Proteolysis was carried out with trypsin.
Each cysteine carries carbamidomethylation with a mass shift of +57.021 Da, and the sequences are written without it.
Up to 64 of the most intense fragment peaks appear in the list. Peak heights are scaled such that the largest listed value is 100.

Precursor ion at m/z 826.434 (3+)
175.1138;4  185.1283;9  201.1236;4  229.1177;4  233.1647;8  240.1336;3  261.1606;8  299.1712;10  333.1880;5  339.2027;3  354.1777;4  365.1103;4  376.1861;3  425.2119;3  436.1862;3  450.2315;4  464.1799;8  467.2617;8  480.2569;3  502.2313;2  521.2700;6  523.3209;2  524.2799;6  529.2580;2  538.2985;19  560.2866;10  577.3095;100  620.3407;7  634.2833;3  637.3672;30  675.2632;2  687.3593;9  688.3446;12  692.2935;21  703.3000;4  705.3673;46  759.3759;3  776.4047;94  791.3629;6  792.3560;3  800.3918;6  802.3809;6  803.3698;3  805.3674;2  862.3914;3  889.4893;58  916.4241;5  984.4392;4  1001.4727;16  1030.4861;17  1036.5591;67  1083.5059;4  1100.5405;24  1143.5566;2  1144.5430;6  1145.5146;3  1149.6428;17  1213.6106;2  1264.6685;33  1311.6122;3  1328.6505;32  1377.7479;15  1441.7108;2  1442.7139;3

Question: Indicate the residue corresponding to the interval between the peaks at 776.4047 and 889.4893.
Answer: A difference of 113.0846 is observed; it matches leucine or isoleucine (L/I), residue mass 113.0841.

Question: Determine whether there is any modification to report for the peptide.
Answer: Yes, the peptide has dioxidation on M8.

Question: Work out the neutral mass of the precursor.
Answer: M = (m/z − 1.00728) × 3 = 2476.280 Da.

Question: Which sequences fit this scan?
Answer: IANPAAVM[+31.9898]SNVLDIFLAQPFGTR
Confidence in the match: fairly high

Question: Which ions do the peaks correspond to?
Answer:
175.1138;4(?)  185.1283;9(b2)  201.1236;4(int LD-CO)  229.1177;4(int LD)  233.1647;8(int IF-CO)  240.1336;3(int PAA)  261.1606;8(int IF)  299.1712;10(b3)  333.1880;5(y3)  339.2027;3(int PAAV)  354.1777;4(int ANPA)  365.1103;4(int M[+31.9898]SN)  376.1861;3(int DIF)  425.2119;3(?)  436.1862;3(?)  450.2315;4(b5-NH3)  464.1799;8(int VM[+31.9898]SN)  467.2617;8(b5)  480.2569;3(y4)  502.2313;2(int PAAVM[+31.9898])  521.2700;6(b6-NH3)  523.3209;2(?)  524.2799;6(?)  529.2580;2(?)  538.2985;19(b6)  560.2866;10(y5-NH3)  577.3095;100(y5)  620.3407;7(b7-NH3)  634.2833;3(?)  637.3672;30(b7)  675.2632;2(?)  687.3593;9(y6-H2O)  688.3446;12(y6-NH3)  692.2935;21(?)  703.3000;4(?)  705.3673;46(y6)  759.3759;3(y7-NH3)  776.4047;94(y7)  791.3629;6(?)  792.3560;3(?)  800.3918;6(b8)  802.3809;6(?)  803.3698;3(?)  805.3674;2(?)  862.3914;3(?)  889.4893;58(y8)  916.4241;5(?)  984.4392;4(b10-NH3)  1001.4727;16(b10)  1030.4861;17(?)  1036.5591;67(y9)  1083.5059;4(b11-NH3)  1100.5405;24(b11)  1143.5566;2(?)  1144.5430;6(?)  1145.5146;3(?)  1149.6428;17(y10)  1213.6106;2(?)  1264.6685;33(y11)  1311.6122;3(?)  1328.6505;32(b13)  1377.7479;15(y12)  1441.7108;2(?)  1442.7139;3(?)

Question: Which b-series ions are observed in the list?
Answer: b2, b3, b5, b6, b7, b8, b10, b11 and b13.

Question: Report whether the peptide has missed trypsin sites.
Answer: None present.

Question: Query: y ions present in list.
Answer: y3, y4, y5, y6, y7, y8, y9, y10, y11 and y12.

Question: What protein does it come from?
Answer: PX domain-containing protein (SMACR_01604, A0A8S9A2C1), residues 558 to 580.